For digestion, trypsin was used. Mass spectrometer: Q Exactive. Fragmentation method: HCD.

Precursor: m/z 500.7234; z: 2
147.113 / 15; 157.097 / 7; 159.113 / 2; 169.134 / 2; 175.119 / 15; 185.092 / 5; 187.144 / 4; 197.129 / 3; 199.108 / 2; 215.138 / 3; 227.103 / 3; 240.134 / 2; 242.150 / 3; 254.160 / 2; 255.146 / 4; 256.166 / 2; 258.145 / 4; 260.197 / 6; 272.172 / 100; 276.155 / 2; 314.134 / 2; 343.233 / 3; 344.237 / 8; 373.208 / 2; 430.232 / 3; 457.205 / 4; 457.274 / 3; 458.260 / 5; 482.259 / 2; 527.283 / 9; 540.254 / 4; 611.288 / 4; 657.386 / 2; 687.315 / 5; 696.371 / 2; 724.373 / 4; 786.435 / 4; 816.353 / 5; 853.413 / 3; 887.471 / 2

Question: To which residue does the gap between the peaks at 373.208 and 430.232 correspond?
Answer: Observed difference: 57.024. Matching residue: glycine (G). Residue mass: 57.021.

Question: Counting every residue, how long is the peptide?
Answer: 9 residues in total.

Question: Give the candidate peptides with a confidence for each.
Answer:
- SPEC[+57.0215]PGPEK | 99%

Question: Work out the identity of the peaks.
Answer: 147.113 is y1+ | 276.155 is y2+ | 373.208 is y3+ | 430.232 is y4+ | 527.283 is y5+ | 687.315 is y6+ | 816.353 is y7+ | 457.205 is y8++ | 185.092 is b2+ | 314.134 is b3+ | 258.145 is y2-H2O+ | 157.097 is a2+

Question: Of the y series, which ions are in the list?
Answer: y1, y2, y3, y4, y5, y6, y7 and y8.

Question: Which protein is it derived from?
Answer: Fetuin-B (Fetub, Q9QX79), residues 366 to 374.

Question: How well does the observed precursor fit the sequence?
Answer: Since the calculated m/z is 500.7238, the error works out to -0.9 ppm.